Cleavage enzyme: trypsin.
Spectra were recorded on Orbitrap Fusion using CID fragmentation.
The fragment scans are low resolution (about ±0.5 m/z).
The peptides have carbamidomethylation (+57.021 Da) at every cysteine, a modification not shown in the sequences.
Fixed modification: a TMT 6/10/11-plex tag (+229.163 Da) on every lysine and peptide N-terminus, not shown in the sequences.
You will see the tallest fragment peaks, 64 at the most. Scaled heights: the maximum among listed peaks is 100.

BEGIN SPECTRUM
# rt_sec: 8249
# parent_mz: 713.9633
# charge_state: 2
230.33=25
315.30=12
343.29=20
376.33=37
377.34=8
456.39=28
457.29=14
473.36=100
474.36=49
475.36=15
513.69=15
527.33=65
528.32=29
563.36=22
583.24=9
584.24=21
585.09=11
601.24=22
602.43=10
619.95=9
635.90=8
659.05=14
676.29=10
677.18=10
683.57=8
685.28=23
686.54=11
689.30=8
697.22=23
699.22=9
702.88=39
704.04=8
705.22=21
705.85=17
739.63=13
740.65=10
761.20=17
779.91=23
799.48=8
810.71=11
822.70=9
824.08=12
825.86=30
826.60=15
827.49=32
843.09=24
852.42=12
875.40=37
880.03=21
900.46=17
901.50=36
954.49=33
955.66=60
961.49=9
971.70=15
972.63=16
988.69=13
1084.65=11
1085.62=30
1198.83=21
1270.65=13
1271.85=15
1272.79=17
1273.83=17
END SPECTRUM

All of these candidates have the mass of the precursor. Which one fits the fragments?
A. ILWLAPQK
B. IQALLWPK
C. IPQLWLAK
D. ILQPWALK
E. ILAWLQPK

Answer: E, ILAWLQPK.

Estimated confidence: 99%
Annotation:
473.36	y2
527.33	b3
376.33	y1
954.49	b6
528.32	b3 13C
456.39	b2
601.24	y3
705.22	parent-H2O(2+)
343.29	b1
900.46	y5
826.60	b5
971.70	y6
315.30	a1
1084.65	y7
602.43	y3 13C
377.34	y1 13C